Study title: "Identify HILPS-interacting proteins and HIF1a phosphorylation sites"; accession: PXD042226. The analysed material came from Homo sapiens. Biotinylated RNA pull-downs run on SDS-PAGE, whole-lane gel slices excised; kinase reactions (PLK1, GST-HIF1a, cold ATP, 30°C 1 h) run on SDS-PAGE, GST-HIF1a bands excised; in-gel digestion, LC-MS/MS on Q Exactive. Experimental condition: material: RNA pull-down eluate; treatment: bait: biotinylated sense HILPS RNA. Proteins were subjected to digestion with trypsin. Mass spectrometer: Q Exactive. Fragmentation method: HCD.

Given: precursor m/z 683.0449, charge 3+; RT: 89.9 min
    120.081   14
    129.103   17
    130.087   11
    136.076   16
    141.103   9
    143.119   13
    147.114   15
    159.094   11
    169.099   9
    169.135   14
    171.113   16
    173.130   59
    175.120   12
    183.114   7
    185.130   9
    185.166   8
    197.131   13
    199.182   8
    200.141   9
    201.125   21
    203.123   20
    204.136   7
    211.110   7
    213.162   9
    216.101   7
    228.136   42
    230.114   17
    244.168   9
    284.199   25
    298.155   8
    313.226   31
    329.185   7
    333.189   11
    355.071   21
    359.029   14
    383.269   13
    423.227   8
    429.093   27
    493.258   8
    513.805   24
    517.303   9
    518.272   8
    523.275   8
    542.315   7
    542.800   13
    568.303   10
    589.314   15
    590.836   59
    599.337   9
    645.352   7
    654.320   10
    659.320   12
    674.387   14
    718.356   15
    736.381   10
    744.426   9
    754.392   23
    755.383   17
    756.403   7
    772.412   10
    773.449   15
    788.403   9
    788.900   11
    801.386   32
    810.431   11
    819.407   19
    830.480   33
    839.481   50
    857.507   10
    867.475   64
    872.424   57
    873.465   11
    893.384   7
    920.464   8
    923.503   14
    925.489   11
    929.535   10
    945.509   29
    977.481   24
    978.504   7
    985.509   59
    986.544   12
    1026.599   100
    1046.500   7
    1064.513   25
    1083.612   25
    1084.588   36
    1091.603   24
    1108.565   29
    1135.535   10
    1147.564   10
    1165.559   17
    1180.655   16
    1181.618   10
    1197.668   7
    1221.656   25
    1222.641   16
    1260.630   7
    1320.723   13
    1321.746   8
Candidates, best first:
  VEGRPGASLPPLDLQALE[Carbamidomethyl]K [35%]
  another sequence or form [65%]
Annotated peaks:
  147.114 y1
  517.303 y4
  645.352 y5
  873.465 y7
  986.544 y8
  1083.612 y9
  542.315 y9++
  1180.655 y10
  590.836 y10++
  754.392 b8
  867.475 b9
  129.103 y1-H2O
  130.087 y1-NH3
  211.110 b2-H2O
  736.381 b8-H2O
  201.125 a2
  839.481 a9